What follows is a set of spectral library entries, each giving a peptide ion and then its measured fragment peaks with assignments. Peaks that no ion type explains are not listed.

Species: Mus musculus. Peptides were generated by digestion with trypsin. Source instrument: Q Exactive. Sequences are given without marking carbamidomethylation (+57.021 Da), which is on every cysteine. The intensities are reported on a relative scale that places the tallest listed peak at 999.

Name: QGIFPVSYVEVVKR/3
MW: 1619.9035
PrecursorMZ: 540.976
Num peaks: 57
158.092 57 a2
168.077 96 b2-18
169.060 24 b2-17
169.134 393 internal PV-28
171.112 50 internal GI
175.119 290 y1
186.088 119 b2
187.108 49 internal VS
197.128 213 internal PV
201.123 89 internal VE-28
217.133 30 internal FP-28
223.108 120 internal SY-28
229.118 78 internal VE
245.128 64 internal FP
251.102 108 internal SY
251.179 26 y4^2
266.149 60 internal PVS-18
281.161 80 b3-18
282.144 99 b3-17
284.161 142 internal PVS
286.187 53 y2-17
299.172 178 b3
303.214 69 y2
306.695 51 y5-18^2
328.185 27 internal VEV
344.196 24 internal FPV
350.171 28 internal VSY
365.232 92 y6^2
385.255 29 y3-17
402.281 203 y3
428.229 347 b4-18
446.240 60 b4
446.770 52 y7^2
447.226 27 internal PVSY
490.282 167 y8^2
501.349 320 y4
534.973 42 prec-18^3
535.305 52 prec-17^3
543.296 28 b5
546.294 27 internal PVSYV
579.340 25 y10-18^2
588.342 368 y10^2
612.385 110 y5-18
624.352 86 b6-18
630.392 775 y5
661.879 114 y11^2
675.331 24 internal PVSYVE
711.381 115 b7-18
729.462 531 y6
874.439 88 b8-18
892.524 307 y7
962.525 21 y8-17
973.513 21 b9-18
979.555 999 y8
1078.625 260 y9
1175.675 71 y10
1176.676 72 y10 iso1
Conf.: 0.99

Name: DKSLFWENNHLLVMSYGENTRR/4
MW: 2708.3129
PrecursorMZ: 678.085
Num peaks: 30
159.092 999 imm. W
175.119 490 y1
226.118 621 b2-18
244.129 440 b2
303.170 98 a3
313.150 295 b3-18
331.161 252 b3
348.191 225 internal SLF
525.941 118 y13^3
557.256 149 y9^2
606.794 525 y10^2
636.300 95 b10^2
663.337 909 y11^2
673.586 287 prec-18^4
707.005 505 y17^3
719.876 755 y12^2
756.032 301 y18^3
756.370 657 y18^3 iso1
788.403 348 y13^2
845.422 350 y14^2
878.409 131 y7-17
902.457 544 y15^2
957.962 137 y16-18^2
958.467 417 y16-17^2
965.450 115 y8-17
966.970 725 y16^2
1051.512 108 y17-17^2
1060.012 575 y17^2
1096.491 110 y9-17
1133.539 266 y18^2
Conf.: 0.99

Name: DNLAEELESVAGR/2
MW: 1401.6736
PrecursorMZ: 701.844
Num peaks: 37
157.134 25 internal LA-28
158.093 64 y1-17
175.119 197 y1
185.129 49 internal LA
201.087 29 internal AE
202.082 103 a2
212.067 96 b2-18
213.052 104 b2-17
215.139 24 internal EL-28
228.135 56 internal NL
230.078 999 b2
232.140 102 y2
243.135 27 internal EL
286.152 26 y3-17
303.178 131 y3
314.172 21 internal LAE
315.167 90 a3
325.150 30 b3-18
326.134 24 b3-17
330.129 18 internal AEE
343.162 384 b3
396.187 17 b4-18
397.173 70 b4-17
402.247 67 y4
414.199 89 b4
489.279 268 y5
600.309 56 y6-18
618.322 315 y6
672.287 27 b6
731.406 418 y7
860.447 465 y8
971.490 89 y9-18
989.491 736 y9
1042.514 21 y10-18
1043.505 25 y10-17
1060.529 795 y10
1173.620 93 y11
Conf.: 0.99

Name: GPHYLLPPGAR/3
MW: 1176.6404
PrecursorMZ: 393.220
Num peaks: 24
155.081 24 b2
157.108 14 y1-18
158.092 79 y1-17
175.119 256 y1
200.619 63 y4^2
226.118 33 internal PGA
235.118 106 internal PH
249.145 212 y5^2
274.130 74 b3-18
286.150 33 y3-17
292.140 36 b3
301.127 22 internal HY
303.177 97 y3
323.172 20 internal PPGA
383.204 132 y4-17
398.183 22 internal PHY
400.229 999 y4
427.205 34 a4
455.204 69 b4
497.282 407 y5
540.293 108 a5
568.286 177 b5
653.376 80 a6
681.369 116 b6
Conf.: 0.99

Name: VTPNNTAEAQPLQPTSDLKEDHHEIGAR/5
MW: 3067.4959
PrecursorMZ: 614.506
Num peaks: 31
173.129 408 a2
175.120 211 y1
201.125 296 b2
242.151 52 internal IGA
303.178 56 y3
326.146 69 internal PNN
339.203 372 internal QPL
341.687 58 y6^2
401.169 52 internal PTSD
410.220 126 y7^2
416.264 269 y4
427.199 59 internal TPNN
435.567 57 y11^3
498.234 50 internal PNNTA
545.306 264 y5
568.952 232 y15^3
596.297 55 y10^2
627.276 242 internal PNNTAE
652.844 59 y11^2
681.681 166 y18^3
682.355 299 y6
710.360 74 y12^2
753.876 69 y13^2
804.393 165 y14^2
810.358 122 b8-17
819.420 274 y7
843.916 253 y15-18^2
852.923 999 y15^2
908.444 280 y16-17^2
1063.503 159 y9
1191.587 54 y10
Conf.: 0.99